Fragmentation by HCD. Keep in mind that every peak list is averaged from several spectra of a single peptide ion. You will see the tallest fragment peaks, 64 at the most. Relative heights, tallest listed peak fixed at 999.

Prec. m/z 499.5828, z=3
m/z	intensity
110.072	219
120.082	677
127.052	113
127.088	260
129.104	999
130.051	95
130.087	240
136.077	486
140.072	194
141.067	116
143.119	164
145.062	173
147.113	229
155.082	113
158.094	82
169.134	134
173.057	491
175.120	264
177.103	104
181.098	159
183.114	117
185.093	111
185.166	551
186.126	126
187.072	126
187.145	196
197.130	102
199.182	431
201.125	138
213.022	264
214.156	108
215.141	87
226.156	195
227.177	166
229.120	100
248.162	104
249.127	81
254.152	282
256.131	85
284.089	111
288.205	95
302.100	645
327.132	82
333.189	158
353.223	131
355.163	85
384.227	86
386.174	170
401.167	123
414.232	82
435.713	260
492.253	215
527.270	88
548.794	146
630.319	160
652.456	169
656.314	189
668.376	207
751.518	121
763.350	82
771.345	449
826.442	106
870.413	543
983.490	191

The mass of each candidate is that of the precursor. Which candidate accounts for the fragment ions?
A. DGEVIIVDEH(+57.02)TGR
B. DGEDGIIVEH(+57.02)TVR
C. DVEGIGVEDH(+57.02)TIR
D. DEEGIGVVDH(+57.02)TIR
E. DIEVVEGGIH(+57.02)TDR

Option: A; peptide: DGEVIIVDEH(+57.02)TGR. Series b and y, matched ions: 14 for A, 3 for B, 6 for C, 2 for D and 2 for E.

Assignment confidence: 98%
Peak identities:
mz,ion
110.072,Imm-H
145.062,a2
158.094,y1-NH3
173.057,b2
175.120,y1
284.089,b3-H2O
302.100,b3
333.189,y3
386.174,y6²⁺
401.167,b4
435.713,y7²⁺
492.253,y8²⁺
527.270,y4
548.794,y9²⁺
656.314,y5
771.345,y6
870.413,y7
983.490,y8